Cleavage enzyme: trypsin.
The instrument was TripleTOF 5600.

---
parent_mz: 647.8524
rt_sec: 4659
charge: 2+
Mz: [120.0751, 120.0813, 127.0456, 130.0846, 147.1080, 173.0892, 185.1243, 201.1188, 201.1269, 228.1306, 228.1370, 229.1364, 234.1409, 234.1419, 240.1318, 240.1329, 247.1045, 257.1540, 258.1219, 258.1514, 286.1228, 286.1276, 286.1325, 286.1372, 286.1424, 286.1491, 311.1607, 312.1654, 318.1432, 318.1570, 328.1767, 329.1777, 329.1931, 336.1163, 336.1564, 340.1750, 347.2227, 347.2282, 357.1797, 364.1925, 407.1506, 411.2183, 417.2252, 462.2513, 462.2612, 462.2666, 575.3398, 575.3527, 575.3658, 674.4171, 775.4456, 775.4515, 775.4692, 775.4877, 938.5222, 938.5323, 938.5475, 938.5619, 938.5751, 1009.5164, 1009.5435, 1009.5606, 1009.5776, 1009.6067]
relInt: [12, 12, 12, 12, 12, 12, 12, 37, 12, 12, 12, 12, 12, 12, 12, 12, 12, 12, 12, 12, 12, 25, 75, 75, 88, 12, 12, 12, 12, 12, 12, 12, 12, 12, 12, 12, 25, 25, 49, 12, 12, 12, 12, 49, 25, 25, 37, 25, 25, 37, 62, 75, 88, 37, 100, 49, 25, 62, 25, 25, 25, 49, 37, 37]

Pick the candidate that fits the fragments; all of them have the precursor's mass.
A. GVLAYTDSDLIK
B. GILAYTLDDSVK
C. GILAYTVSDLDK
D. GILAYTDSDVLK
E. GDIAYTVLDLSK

GDIAYTVLDLSK, labeled E. b and y ions with a match: 1 for A, 0 for B, 0 for C, 0 for D and 10 for E.

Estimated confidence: 0.99
Matched peaks:
130.08 → y1-NH3
234.14 → y2
286.14 → b3
318.14 → int(AYT-H2O)
329.19 → y6-NH3 2+
336.16 → int(AYT)
347.23 → y3
357.18 → b4
462.25 → y4
575.34 → y5
674.42 → y6
775.45 → y7
938.52 → y8
1009.56 → y9